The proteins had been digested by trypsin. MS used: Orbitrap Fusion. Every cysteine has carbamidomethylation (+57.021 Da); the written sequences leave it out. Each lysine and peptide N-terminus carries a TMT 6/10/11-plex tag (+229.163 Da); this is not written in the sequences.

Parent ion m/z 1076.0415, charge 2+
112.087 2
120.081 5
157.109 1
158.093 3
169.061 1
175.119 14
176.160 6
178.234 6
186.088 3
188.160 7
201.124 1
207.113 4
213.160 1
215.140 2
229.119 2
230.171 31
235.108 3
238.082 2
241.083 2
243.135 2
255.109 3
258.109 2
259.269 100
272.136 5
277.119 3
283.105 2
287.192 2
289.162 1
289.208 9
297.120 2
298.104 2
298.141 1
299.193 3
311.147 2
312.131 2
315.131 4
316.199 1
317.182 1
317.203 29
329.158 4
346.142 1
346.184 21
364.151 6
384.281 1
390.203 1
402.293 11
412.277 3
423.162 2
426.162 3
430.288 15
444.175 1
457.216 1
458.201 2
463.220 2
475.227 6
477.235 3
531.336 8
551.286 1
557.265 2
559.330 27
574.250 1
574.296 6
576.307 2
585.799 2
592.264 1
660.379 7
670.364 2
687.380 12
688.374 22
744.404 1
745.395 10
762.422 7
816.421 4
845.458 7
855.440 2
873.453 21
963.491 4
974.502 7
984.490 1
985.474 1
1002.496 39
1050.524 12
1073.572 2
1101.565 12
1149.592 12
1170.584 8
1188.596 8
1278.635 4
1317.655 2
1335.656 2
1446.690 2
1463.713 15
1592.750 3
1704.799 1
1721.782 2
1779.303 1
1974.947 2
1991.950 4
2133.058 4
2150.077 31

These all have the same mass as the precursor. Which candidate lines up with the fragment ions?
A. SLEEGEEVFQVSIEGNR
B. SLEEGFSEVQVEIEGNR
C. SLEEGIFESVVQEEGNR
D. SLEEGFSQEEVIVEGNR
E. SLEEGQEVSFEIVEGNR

E, that is, SLEEGQEVSFEIVEGNR. Looking at matched b and y ions, we get 12 for A, 14 for B, 12 for C, 14 for D and 23 for E.

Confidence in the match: very high, 99%
Explained peaks: 175.12 [y1]; 289.16 [y2]; 346.18 [y3]; 475.23 [y4]; 574.30 [y5]; 687.38 [y6]; 816.42 [y7]; 963.49 [y8]; 1050.52 [y9]; 1149.59 [y10]; 1278.64 [y11]; 1463.71 [y13]; 1592.75 [y14]; 317.20 [b1]; 430.29 [b2]; 559.33 [b3]; 688.37 [b4]; 745.40 [b5]; 873.45 [b6]; 1002.50 [b7]; 1101.57 [b8]; 1188.60 [b9]; 1335.66 [b10]; 157.11 [y1-H2O]; 158.09 [y1-NH3]; 272.14 [y2-NH3]; 329.16 [y3-NH3]; 457.22 [y4-H2O]; 458.20 [y4-NH3]; 557.27 [y5-NH3]; 412.28 [b2-H2O]; 670.36 [b4-H2O]; 855.44 [b6-H2O]; 984.49 [b7-H2O]; 985.47 [b7-NH3]; 1170.58 [b9-H2O]; 1317.66 [b10-H2O]; 1446.69 [b11-H2O]; 289.21 [a1]; 402.29 [a2]; 531.34 [a3]; 660.38 [a4]; 845.46 [a6]; 974.50 [a7]; 1073.57 [a8]; 186.09 [internal GQ]; 201.12 [internal EV-CO]; 207.11 [internal SF-CO]; 213.16 [internal IV]; 215.14 [internal LE-CO]; 229.12 [internal EV]; 235.11 [internal SF]; 243.14 [internal LE]; 258.11 [internal QE]; 277.12 [internal FE]; 297.12 [internal EGQ-H2O]; 315.13 [internal EGQ]; 346.14 [internal SFE-H2O]; 364.15 [internal SFE]; 390.20 [internal FEI]; 444.18 [internal EEGQ]; 463.22 [internal EVSF]; 477.24 [internal SFEI]; 112.09 [immonium R-NH3]; 120.08 [immonium F]; 230.17 [cleaved tag]